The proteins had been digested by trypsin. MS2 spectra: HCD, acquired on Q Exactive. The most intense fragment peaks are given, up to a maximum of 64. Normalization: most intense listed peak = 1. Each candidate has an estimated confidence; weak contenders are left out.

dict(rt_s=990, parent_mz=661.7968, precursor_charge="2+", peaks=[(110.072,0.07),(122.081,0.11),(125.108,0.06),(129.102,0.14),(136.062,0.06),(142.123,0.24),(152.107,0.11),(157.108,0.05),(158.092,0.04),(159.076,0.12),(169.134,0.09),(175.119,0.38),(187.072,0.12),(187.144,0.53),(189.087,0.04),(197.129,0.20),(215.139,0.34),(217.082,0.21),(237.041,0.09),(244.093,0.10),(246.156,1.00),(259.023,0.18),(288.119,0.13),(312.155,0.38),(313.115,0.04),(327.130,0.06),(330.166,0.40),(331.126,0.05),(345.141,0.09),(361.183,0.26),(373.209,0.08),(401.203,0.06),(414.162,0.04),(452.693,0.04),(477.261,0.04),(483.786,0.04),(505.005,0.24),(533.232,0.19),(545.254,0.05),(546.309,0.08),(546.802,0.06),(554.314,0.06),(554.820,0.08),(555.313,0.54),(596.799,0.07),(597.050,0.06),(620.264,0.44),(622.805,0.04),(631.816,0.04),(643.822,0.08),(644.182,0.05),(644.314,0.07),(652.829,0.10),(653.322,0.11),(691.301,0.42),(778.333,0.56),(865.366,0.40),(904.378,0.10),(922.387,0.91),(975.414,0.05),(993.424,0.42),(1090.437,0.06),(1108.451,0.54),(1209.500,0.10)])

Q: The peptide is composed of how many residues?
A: Its length is 14 residues.

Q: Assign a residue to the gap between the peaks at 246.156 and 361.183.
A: The gap equals 115.027 and corresponds to aspartate (D), which has a residue mass of 115.027.

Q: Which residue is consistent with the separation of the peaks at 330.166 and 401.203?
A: Gap 71.037: alanine (A), residue mass 71.037.

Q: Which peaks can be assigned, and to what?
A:
175.12 y1
246.16 y2
361.18 y3
533.23 y5
620.26 y6
691.30 y7
778.33 y8
865.37 y9
922.39 y10
993.42 y11
1108.45 y12
1209.50 y13
215.14 b2
330.17 b3
401.20 b4
545.25 b6
157.11 y1-18
158.09 y1-17
904.38 y10-18
452.69 y10-18^2
975.41 y11-18
1090.44 y12-18
197.13 b2-18
312.16 b3-18
187.14 a2
373.21 a4
159.08 int SA
187.07 int DA
189.09 int TD-28
217.08 int TD
244.09 int DAG
288.12 int TDA
331.13 int DAGS
345.14 int TDAG

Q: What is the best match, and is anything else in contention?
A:
1) LTDAGSSASGDDAR 99%

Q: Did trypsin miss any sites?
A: None.

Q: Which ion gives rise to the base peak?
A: The annotation at m/z 246.156 is y2, which stands for the last 2 residues (AR), charge 1+.